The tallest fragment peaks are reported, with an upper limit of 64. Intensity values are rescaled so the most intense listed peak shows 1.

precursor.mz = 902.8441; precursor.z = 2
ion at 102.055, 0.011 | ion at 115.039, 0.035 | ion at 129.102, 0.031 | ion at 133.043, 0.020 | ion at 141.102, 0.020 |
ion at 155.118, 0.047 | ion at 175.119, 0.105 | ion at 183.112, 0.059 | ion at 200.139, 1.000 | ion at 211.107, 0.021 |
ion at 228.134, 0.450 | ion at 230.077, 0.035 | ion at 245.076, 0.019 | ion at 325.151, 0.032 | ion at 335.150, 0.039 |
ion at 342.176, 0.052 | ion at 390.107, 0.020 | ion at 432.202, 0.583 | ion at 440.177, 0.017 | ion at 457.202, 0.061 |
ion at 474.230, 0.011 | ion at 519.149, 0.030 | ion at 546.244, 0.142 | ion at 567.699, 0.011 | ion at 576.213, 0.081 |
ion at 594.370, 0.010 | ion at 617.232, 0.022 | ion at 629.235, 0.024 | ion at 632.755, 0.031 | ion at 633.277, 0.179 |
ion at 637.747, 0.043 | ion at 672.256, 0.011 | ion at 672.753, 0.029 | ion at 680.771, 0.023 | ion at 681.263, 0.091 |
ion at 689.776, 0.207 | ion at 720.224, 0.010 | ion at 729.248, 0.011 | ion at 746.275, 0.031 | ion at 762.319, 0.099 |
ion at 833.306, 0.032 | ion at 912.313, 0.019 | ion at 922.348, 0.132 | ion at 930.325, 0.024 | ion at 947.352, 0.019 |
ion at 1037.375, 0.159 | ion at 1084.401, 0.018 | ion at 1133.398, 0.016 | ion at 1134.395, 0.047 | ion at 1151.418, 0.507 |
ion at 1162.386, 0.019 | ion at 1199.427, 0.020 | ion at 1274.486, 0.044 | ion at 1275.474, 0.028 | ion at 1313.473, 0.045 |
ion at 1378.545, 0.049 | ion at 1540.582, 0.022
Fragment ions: 200.139 int(NI-28), 432.202 y3, 1151.418 y9, 228.134 int(NI), 689.776 y11^2+, 633.277 y5, 1037.375 y8, 546.244 y4, 922.348 y7, 175.119 y1, 762.319 y6, 681.263 y11-17^2+, 576.213 y9^2+, 457.202 int(NIND), 342.176 int(NIN), 1378.545 y11, 1134.395 y9-17, 335.150 y2, 230.077 int(ND), 632.755 y10^2+, 519.149 int(NDC[+57.0215]E), 680.771 y11-18^2+, 390.107 int(NDC[+57.0215]), 133.043 a1, 1133.398 y9-18, 567.699 y9-17^2+, 102.055 imm E
Putative IDs: {"C[+57.0215]HENINDC[+57.0215]ESNPC[+57.0215]R": 0.99}
PTMs: carbamidomethylation on C1, carbamidomethylation on C8 and carbamidomethylation on C13; Precursor mass error: +0.7 ppm; Intensity explained: 84%; Bonds covered: 11 of 13; Organism: Homo sapiens; Measured neutral mass: 1803.674 Da; Stretches of unproven order: C1-E3

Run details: Taxon: Homo sapiens. Experimental condition: method: strong cation exchange fractionation; extract: strong cation exchange peptide fraction; fraction: SCX fraction 2. Acquired with HCD fragmentation.